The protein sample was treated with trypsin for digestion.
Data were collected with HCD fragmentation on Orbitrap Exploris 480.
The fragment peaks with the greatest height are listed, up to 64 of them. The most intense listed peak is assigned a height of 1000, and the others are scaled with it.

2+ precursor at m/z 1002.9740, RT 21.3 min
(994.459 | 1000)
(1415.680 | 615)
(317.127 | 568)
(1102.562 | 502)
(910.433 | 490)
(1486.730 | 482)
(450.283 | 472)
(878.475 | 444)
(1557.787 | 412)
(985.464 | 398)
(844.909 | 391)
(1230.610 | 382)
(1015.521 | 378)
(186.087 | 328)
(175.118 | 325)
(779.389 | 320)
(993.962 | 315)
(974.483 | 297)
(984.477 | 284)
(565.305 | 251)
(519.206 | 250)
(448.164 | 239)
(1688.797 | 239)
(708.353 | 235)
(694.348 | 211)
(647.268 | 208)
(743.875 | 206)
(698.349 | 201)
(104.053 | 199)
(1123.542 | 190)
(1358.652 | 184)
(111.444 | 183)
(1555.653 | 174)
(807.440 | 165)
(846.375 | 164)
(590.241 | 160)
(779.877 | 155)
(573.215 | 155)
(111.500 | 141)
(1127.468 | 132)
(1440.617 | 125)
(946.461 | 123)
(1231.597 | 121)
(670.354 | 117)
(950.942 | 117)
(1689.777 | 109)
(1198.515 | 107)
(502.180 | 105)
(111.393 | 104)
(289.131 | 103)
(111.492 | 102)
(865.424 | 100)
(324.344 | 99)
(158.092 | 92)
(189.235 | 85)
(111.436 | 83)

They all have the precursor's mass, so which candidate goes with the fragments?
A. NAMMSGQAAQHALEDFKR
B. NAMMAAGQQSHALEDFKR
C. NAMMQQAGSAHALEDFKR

Answer: B (NAMMAAGQQSHALEDFKR). Compare the matched b and y ions: 19 for A, 28 for B and 20 for C.

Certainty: 99%
Assignments: parent-NH3 2+ at 994.46, y12 at 1415.68, b3 at 317.13, y9 at 1102.56, y16 2+ at 910.43, y13 at 1486.73, y3 at 450.28, y7 at 878.48, y14 at 1557.79, y15 2+ at 844.91, y10 at 1230.61, y8 at 1015.52, b2 at 186.09, y1 at 175.12, y14 2+ at 779.39, parent-H2O 2+ at 993.96, y4 at 565.31, b5 at 519.21, b4 at 448.16, y15 at 1688.80, y12 2+ at 708.35, y5 at 694.35, b7 at 647.27, y13 2+ at 743.88, immonium M at 104.05, b15 at 1555.65, y6 at 807.44, b6 at 590.24, b6-NH3 at 573.22, b11 at 1127.47, b14 at 1440.62, b12 at 1198.52, b5-NH3 at 502.18, a3 at 289.13, a2 at 158.09